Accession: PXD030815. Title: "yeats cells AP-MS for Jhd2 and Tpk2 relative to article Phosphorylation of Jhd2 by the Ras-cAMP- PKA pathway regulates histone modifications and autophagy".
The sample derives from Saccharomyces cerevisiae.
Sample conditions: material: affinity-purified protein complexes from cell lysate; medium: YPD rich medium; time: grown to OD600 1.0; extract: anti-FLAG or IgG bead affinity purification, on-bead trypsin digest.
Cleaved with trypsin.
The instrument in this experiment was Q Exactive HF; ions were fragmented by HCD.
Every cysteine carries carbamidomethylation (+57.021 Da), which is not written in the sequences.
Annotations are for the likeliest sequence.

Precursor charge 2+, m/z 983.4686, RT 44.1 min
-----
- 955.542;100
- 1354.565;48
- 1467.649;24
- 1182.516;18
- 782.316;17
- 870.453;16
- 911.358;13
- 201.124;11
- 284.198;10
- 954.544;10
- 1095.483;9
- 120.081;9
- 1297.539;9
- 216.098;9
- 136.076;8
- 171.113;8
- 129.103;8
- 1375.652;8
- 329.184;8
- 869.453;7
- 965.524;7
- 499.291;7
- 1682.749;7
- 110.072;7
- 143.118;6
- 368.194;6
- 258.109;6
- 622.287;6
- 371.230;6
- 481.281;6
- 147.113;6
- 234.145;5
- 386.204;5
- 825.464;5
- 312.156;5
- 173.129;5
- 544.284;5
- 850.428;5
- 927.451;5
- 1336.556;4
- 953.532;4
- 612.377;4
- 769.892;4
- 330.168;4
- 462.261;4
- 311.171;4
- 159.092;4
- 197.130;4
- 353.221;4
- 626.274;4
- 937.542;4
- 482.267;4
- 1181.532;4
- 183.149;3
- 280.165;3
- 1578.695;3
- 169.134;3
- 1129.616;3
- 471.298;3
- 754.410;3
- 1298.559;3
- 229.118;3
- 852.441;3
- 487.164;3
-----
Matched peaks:
129.103,y1-H2O
143.118,a2
147.113,y1
171.113,b2
173.129,int(IS-CO)
201.124,int(IS)
216.098,int(SQ)
229.118,int(DL)
234.145,y2
284.198,b3
311.171,int(ISQ-H2O)
329.184,int(ISQ)
353.221,b4-H2O
371.230,b4
386.204,int(SQLG)
462.261,y4
481.281,b5-H2O
482.267,b5-NH3
499.291,b5
612.377,b6
622.287,y5
782.316,y6
911.358,y7
1095.483,y9
1182.516,y10
1297.539,y11
1336.556,y12-H2O
1354.565,y12
1467.649,y13
1578.695,y14-NH3
1682.749,y15
Plausible peptides:
  GIISQLGDSIAECCDLSK, secure
Calculated mass: 1964.9183 Da
Bond coverage: 14 of 17
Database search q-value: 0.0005
Source protein: Malate dehydrogenase, cytoplasmic (MDH2, P22133)
Location: 121-138